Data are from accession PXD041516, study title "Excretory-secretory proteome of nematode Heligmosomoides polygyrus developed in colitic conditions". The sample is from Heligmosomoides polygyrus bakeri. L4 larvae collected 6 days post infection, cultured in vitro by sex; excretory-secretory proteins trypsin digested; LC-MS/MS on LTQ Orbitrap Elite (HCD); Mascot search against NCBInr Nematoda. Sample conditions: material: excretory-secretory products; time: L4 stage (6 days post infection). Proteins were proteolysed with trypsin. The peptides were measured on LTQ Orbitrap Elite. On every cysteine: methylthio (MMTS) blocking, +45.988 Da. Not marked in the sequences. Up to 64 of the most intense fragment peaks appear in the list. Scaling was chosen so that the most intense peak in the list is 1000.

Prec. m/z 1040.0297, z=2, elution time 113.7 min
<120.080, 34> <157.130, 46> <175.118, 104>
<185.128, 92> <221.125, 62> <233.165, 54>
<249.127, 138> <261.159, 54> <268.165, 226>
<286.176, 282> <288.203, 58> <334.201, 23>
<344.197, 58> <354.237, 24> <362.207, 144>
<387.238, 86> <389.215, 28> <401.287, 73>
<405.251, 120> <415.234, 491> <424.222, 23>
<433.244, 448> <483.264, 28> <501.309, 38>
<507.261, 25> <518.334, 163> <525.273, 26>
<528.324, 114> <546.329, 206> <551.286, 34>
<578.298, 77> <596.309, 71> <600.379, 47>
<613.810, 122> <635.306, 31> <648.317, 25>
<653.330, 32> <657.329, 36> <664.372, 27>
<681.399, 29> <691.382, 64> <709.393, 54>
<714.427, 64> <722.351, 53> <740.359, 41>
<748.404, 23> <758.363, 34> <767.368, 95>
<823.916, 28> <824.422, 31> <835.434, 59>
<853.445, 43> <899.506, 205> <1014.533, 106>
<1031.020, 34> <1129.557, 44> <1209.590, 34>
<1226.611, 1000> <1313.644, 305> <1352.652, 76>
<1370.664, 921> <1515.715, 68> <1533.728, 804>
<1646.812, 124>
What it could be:
1) ALTFIYGSPDDGQNAQLIR (very strong)
Modifications: none | Error: +0.8 ppm | Bonds covered: 15 of 18 | Observed mass: 2078.045 Da | Residues the ladder does not order: A1-L2, G12-Q13, A15-Q16
What each peak is: 175.118 y1, 288.203 y2, 401.287 y3, 600.379 y5, 714.427 y6, 899.506 y8, 1014.533 y9, 1129.557 y10, 1226.611 y11, 613.810 y11^2, 1313.644 y12, 657.329 y12^2, 1370.664 y13, 1533.728 y14, 767.368 y14^2, 1646.812 y15, 823.916 y15^2, 185.128 b2, 286.176 b3, 433.244 b4, 546.329 b5, 709.393 b6, 853.445 b8, 1209.590 y11-NH3, 648.317 y12-H2O^2, 1352.652 y13-H2O, 1515.715 y14-H2O, 758.363 y14-H2O^2, 268.165 b3-H2O, 415.234 b4-H2O, 691.382 b6-H2O, 748.404 b7-H2O, 835.434 b8-H2O, 405.251 a4, 518.334 a5, 681.399 a6, 1031.020 parent-H2O^2, 233.165 FI-CO internal, 261.159 FI internal, 344.197 LTF-H2O internal, 362.207 LTF internal, 424.222 FIY internal, 525.273 TFIY internal, 120.080 imm F, 824.422 y15^2 13C